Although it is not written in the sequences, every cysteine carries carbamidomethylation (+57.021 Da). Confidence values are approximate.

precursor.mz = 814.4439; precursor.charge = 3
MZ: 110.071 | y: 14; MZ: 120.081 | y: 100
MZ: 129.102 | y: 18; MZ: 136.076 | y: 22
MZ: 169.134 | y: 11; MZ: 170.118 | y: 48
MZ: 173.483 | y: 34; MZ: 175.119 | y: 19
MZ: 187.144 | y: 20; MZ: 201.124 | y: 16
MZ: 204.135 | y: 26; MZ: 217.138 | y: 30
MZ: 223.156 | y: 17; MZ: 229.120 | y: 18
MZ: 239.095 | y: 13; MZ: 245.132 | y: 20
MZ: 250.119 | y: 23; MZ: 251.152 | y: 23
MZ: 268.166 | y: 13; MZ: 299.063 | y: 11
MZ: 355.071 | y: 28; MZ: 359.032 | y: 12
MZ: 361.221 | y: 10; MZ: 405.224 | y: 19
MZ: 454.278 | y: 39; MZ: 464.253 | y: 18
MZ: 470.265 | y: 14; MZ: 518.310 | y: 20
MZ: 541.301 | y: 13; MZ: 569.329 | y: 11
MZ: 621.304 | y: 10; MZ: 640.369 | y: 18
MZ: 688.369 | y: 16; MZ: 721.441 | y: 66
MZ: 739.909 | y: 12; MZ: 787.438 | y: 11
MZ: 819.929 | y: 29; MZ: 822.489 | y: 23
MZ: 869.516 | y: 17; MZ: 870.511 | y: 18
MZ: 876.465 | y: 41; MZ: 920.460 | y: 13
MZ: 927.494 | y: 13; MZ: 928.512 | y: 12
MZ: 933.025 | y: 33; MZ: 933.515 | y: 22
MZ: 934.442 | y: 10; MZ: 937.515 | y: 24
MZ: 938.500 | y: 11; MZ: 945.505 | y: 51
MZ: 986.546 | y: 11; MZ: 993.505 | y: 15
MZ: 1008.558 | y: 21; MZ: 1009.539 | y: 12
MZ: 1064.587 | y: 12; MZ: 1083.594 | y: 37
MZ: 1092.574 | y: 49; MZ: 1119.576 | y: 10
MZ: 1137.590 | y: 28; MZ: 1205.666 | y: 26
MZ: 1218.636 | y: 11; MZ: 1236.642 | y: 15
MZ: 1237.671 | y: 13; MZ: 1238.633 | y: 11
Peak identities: nothing assigned
ID: no reliable match
Measured neutral mass: 2440.310 Da

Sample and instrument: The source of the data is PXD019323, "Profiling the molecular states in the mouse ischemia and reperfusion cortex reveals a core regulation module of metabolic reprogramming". Biological source: Mus musculus. The study examines how lactate accumulating during the ischemia stage of ischemic stroke affects brain injury through protein lysine lactylation. Label-free proteome and lactylproteome profiling compared mouse ischemic cortex from sham mice, mice after 6 h ischemia, and mice after 1.5 h ischemia plus 24 h reperfusion, with three replicates per group. The protease here was trypsin. Mass spectrometer Q Exactive Plus, fragmentation HCD.